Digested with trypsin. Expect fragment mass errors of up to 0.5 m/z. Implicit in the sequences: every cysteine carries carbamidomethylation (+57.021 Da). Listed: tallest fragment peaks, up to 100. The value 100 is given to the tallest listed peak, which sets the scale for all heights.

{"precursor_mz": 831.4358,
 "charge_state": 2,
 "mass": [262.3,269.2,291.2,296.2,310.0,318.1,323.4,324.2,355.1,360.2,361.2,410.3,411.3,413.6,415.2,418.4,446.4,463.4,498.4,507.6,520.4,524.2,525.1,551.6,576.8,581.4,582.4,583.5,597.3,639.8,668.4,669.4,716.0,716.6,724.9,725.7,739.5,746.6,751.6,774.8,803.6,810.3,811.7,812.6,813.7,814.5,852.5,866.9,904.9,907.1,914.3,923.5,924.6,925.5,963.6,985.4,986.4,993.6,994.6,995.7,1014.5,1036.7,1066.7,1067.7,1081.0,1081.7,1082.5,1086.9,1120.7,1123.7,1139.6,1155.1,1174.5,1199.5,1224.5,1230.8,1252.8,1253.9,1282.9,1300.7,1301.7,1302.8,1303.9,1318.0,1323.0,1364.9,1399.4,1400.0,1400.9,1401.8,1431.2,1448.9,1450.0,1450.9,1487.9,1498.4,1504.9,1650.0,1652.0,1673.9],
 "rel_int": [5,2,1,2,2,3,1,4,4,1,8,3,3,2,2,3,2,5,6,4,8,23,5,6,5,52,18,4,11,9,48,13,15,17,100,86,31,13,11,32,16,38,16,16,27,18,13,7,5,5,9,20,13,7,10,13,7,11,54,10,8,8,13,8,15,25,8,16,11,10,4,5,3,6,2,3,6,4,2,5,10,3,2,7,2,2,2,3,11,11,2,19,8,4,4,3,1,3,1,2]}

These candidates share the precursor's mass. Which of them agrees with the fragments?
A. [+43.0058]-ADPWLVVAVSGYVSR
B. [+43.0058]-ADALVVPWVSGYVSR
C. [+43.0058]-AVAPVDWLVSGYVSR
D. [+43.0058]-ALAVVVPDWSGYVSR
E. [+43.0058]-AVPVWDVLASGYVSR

Answer: E

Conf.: 90%
Labelled peaks: 262.3 = y2, 361.2 = y3, 410.3 = b4, 524.2 = y4, 525.1 = y4 iso1, 581.4 = y5, 582.4 = y5 iso1, 668.4 = y6, 669.4 = y6 iso1, 716.0 = y13-H2O^2, 724.9 = y13^2, 739.5 = y7, 774.8 = y14^2, 810.3 = b7, 852.5 = y8, 923.5 = b8, 924.6 = b8 iso1, 994.6 = b9, 995.7 = b9 iso1, 1066.7 = y10, 1067.7 = y10 iso1, 1081.7 = b10, 1082.5 = b10 iso1, 1120.7 = b11-H2O, 1252.8 = y11, 1253.9 = y11 iso1, 1301.7 = b12, 1302.8 = b12 iso1, 1400.9 = b13, 1401.8 = b13 iso1, 1448.9 = y13, 1450.0 = y13 iso1, 1487.9 = b14